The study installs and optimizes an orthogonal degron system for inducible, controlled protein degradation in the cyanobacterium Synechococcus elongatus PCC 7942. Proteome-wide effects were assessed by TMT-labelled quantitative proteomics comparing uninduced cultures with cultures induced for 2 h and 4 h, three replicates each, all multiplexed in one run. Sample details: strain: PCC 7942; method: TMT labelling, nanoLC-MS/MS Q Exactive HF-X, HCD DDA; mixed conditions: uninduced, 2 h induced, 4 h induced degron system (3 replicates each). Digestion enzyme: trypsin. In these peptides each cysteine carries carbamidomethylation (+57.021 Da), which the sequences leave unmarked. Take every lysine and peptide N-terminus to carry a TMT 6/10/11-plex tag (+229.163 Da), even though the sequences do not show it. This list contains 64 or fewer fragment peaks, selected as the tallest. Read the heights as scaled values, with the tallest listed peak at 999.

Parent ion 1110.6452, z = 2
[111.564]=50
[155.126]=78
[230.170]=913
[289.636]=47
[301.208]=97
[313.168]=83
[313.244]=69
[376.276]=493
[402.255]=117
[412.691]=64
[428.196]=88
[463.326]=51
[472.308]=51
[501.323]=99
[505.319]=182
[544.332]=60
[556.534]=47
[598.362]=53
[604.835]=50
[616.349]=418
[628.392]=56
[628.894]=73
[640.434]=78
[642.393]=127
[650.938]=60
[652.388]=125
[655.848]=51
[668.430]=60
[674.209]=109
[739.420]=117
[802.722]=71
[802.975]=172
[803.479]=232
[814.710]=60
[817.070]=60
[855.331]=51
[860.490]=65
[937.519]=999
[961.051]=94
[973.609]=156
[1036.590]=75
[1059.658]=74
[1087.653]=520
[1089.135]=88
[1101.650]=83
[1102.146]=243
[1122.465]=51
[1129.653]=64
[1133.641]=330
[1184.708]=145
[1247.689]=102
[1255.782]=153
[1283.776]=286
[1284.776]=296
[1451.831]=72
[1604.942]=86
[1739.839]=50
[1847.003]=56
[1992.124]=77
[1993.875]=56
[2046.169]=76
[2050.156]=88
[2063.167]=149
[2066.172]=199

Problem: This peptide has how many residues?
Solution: Residue count: 14.

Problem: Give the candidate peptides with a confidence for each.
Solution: ATVDKNPVPTSFEK
Assignment confidence: very high

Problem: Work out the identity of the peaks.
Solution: 376.276 y1 +K, 505.319 y2 +E, 652.388 y3 +F, 739.420 y4 +S, 937.519 y6 +PT, 1036.590 y7 +V, 1133.641 y8 +P, 1247.689 y9 +N, 1604.942 y10 +K, 802.975 y10²⁺, 860.490 y11²⁺ +D, 301.208 b1 +A, 402.255 b2 +T, 501.323 b3 +V, 616.349 b4 +D, 973.609 b5 +K, 1087.653 b6 +N, 1184.708 b7 +P, 1283.776 b8 +V, 642.393 b8²⁺, 1059.658 a6, 1255.782 a8, 1101.650 parent-H2O²⁺, 472.308 internal KN, 668.430 internal KNPV, 230.170 cleaved tag, 803.479 y10²⁺ M+1, 1284.776 b8 M+1

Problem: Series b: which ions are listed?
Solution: b1, b2, b3, b4, b5, b6, b7 and b8.